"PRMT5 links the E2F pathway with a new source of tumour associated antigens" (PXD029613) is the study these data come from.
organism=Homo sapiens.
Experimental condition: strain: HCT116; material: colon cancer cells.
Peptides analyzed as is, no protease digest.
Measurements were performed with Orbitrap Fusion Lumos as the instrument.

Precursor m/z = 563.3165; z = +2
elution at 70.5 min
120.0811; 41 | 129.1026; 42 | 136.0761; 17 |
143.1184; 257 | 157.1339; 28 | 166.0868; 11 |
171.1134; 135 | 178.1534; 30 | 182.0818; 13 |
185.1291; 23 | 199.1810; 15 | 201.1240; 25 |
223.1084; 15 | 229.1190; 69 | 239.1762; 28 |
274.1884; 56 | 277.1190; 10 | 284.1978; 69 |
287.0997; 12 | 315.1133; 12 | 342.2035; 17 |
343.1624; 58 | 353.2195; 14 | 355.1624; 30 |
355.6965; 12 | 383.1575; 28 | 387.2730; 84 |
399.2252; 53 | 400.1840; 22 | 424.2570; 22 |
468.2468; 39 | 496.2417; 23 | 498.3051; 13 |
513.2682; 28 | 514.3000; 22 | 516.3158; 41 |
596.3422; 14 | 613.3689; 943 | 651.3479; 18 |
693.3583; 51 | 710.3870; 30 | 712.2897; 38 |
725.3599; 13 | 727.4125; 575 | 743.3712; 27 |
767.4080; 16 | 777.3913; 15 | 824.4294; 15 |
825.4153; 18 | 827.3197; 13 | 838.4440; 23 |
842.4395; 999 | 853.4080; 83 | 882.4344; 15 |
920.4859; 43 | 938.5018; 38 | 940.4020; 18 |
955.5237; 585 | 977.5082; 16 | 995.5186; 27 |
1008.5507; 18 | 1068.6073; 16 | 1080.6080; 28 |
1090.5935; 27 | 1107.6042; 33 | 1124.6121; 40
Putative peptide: GLLDNPELRV, 99%
Modified residues: none | Elemental formula: C49H84N14O16 | Calculated monoisotopic mass: 1124.6190 Da | Precursor mass error: -0.5 ppm | Bond coverage: 9 of 9 | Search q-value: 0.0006 | From protein: F-box only protein 22 (FBXO22, Q8NEZ5) | Location: 210-219 | Organism: Homo sapiens | Order not fixed by the main ion series: none
What each peak is: 274.1884 [y2]; 387.2730 [y3]; 516.3158 [y4]; 613.3689 [y5]; 727.4125 [y6]; 842.4395 [y7]; 955.5237 [y8]; 1068.6073 [y9]; 171.1134 [b2]; 284.1978 [b3]; 399.2252 [b4]; 513.2682 [b5]; 1008.5507 [b9]; 498.3051 [y4-H2O]; 596.3422 [y5-NH3]; 710.3870 [y6-NH3]; 355.6965 [y6-NH3^2+]; 824.4294 [y7-H2O]; 825.4153 [y7-NH3]; 938.5018 [y8-NH3]; 496.2417 [b5-NH3]; 143.1184 [a2]; 201.1240 [internal LD-CO]; 229.1190 [internal LD]; 342.2035 [internal LLD]; 343.1624 [internal LDN]